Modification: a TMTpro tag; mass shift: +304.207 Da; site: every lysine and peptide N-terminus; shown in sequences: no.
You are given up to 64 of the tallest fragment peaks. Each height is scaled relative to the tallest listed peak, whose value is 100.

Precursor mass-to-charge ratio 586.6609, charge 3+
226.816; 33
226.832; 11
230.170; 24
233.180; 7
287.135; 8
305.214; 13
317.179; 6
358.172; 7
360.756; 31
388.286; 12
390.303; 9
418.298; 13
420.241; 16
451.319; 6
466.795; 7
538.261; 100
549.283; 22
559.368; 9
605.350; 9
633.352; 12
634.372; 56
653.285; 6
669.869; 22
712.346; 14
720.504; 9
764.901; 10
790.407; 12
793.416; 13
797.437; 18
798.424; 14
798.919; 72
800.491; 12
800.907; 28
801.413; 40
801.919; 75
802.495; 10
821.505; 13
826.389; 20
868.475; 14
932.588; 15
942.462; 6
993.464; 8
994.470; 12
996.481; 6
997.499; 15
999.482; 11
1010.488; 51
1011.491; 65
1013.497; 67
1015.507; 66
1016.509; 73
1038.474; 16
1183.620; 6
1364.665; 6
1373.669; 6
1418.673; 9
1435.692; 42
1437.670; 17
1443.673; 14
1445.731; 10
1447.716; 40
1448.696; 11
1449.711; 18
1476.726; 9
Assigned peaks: 305.21 -> tag ion; 360.76 -> y3++; 420.24 -> b1; 466.80 -> y5++; 549.28 -> b2; 605.35 -> y7++; 669.87 -> y8++; 712.35 -> b3; 720.50 -> y3; 826.39 -> b4; 932.59 -> y5; 1038.47 -> b6
Putative peptide: DEYNPDKLR [90%]
Molecular formula: C65[13C]14H126N16[15N]4O24
Backbone bonds with an ion: 5 of 8
Apparently also in the isolation window: ITDYAER, 2+, precursor 586.32. Ions: 538.26 -> y4; 634.37 -> b3; 653.29 -> y5; 797.44 -> b4; 868.48 -> b5

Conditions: Protease: trypsin. Measured on Orbitrap Fusion Lumos.